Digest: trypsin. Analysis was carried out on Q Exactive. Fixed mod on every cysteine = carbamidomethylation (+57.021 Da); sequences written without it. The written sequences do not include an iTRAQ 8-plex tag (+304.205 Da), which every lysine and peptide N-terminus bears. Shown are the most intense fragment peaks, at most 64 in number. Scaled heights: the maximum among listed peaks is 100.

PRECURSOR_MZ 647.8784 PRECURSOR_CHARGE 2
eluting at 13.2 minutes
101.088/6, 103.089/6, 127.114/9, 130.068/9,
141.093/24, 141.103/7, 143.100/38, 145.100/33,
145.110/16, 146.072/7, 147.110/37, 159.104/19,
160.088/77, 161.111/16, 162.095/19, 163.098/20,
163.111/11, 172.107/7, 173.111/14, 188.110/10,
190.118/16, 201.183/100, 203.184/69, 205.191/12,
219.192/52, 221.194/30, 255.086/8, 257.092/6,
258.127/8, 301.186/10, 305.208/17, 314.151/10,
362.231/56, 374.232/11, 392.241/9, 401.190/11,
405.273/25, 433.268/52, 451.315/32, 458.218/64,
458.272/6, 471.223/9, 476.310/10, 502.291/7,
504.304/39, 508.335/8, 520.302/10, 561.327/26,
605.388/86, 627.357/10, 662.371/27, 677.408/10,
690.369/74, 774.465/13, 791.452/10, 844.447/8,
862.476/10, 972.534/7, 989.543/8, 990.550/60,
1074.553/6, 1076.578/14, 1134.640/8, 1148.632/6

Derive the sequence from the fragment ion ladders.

The 2+ precursor ion, m/z 647.8784, has neutral mass 1293.742 Da.

Reading from the C-terminal end, the y series starts at water plus a proton (19.018):
y1 451.315: +432.297 = K(+304.21)
y2 508.335: +57.020 = G
y3 605.388: +97.053 = P
y ion 791.452: +186.064 = a mass that would fit W, or A + D, or E + G
Step from the last y ion to MH+: 503.30 = a mass that would fit A + Q, after taking off the terminal +304.21

b series, read from the N-terminus, starting from a proton (1.007):
b1 362.231: +361.224 = G with the terminal +304.21
b2 433.268: +71.037 = A
b3 504.304: +71.036 = A
b4 561.327: +57.023 = G
b5 690.369: +129.042 = E
b7 844.447: +154.078 = a mass that would fit G + P
Whole peptide (MH+, less water) minus the last b ion: 432.29 = K(+304.21)

It matches GAAGEPGK, which is 1293.750 Da by calculation.

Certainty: 99%
Marked peaks:
y3	605.39
b5	690.37
b1	362.23
b2	433.27
b3	504.30
y1	451.32
a5	662.37
b4	561.33
a2	405.27
tag ion	305.21
a3	476.31
y5	791.45
b7	844.45
y2	508.34